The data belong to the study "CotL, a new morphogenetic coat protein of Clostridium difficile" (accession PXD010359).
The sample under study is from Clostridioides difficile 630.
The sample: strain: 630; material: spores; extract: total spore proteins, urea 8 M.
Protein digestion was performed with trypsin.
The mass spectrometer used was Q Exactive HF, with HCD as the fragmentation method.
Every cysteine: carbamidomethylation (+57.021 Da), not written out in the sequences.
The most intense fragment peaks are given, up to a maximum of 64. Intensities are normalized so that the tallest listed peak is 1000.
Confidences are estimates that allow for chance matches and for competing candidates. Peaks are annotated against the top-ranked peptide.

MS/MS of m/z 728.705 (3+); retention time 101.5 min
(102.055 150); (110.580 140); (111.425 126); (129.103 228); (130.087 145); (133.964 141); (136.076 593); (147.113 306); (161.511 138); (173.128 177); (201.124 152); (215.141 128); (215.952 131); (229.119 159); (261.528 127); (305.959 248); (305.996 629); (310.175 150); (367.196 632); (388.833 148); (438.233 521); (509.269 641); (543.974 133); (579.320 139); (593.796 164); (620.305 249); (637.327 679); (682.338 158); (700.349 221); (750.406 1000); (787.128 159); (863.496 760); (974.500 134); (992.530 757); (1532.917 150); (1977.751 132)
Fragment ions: 102.055 (imm(E)), 129.103 (y1-H2O), 130.087 (y1-NH3), 136.076 (imm(Y)), 147.113 (y1), 173.128 (internal SL-CO), 201.124 (internal SL), 229.119 (internal VE), 310.175 (y2), 367.196 (y3), 438.233 (y4), 509.269 (y5), 620.305 (y6-NH3), 637.327 (y6), 682.338 (b7-H2O), 700.349 (b7), 750.406 (y7), 863.496 (y8), 992.530 (y9)
Assignment: AGSLEELYETVELIQAAGYK, 99%
Mods: none
Chemical formula: C98H154N22O34
Protein match: Bifunctional carbon monoxide dehydrogenase/acetyl-CoA synthase, delta subunit (CD630_07260, Q189S0)
Position in protein: 208-227
Taxon: Clostridioides difficile
Precursor neutral mass: 2183.093 Da
Residues whose order the peaks leave open: A1-L7, Y8-V11